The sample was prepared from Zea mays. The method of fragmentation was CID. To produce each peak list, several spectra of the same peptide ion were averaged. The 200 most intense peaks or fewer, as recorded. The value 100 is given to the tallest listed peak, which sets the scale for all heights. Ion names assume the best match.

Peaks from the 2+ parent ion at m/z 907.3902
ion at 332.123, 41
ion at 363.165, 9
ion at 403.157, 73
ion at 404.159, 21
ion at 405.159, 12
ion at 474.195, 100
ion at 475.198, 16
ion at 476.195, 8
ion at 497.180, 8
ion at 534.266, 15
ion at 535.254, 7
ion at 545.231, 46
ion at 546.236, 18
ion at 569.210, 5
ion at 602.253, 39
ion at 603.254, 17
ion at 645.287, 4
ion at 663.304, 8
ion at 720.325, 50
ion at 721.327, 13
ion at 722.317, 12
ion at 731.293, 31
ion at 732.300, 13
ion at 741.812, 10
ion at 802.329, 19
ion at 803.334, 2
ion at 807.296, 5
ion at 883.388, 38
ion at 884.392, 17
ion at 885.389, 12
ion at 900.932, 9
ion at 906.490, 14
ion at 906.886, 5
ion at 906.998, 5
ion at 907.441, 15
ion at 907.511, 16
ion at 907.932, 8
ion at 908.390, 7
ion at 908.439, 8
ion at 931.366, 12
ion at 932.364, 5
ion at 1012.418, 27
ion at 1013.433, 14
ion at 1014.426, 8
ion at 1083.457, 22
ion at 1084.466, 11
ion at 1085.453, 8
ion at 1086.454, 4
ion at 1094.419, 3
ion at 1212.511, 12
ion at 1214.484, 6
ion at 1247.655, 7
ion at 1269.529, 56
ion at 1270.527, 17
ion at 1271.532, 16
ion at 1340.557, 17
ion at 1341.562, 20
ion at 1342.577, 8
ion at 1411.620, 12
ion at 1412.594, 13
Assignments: y4+ = 534.266, y5+ +E = 663.304, y6+ +G = 720.325, y7+ +Y = 883.388, y8+ +E = 1012.418, y9+ +A = 1083.457, y10+ +E = 1212.511, y11+ +G = 1269.529, y12+ +A = 1340.557, y13+ +A = 1411.620, y14++ +A = 741.812, b3+ +(ac)-SAM = 332.123, b4+ +A = 403.157, b5+ +A = 474.195, b6+ +A = 545.231, b7+ +G = 602.253, b8+ +E = 731.293, b9+ +A = 802.329, b10+ +E = 931.366, b11+ +Y = 1094.419, y5-H2O+ = 645.287, b4+ isotope = 404.159, b5+ isotope = 475.198, b5+ 2nd isotope = 476.195, b6+ isotope = 546.236, b7+ isotope = 603.254, y6+ isotope = 721.327, b8+ isotope = 732.300, b9+ isotope = 803.334, y7+ isotope = 884.392, y7+ 2nd isotope = 885.389, b10+ isotope = 932.364, y8+ isotope = 1013.433, y8+ 2nd isotope = 1014.426, y9+ isotope = 1084.466, y9+ 2nd isotope = 1085.453, y9+ 3rd isotope = 1086.454, y11+ isotope = 1270.527, y11+ 2nd isotope = 1271.532, y12+ isotope = 1341.562, y12+ 2nd isotope = 1342.577
Best candidate: (ac)-SAMAAAGEAEYGEC(cam)VQK (0.99)
PTMs: acetylation on the N-terminus and carbamidomethylation on C14; Formula: C74H116N20O29S2; Calculated monoisotopic mass: 1812.7659 Da; Intensity explained: 84%; Residues whose order the peaks leave open: S1-M3, C14-K17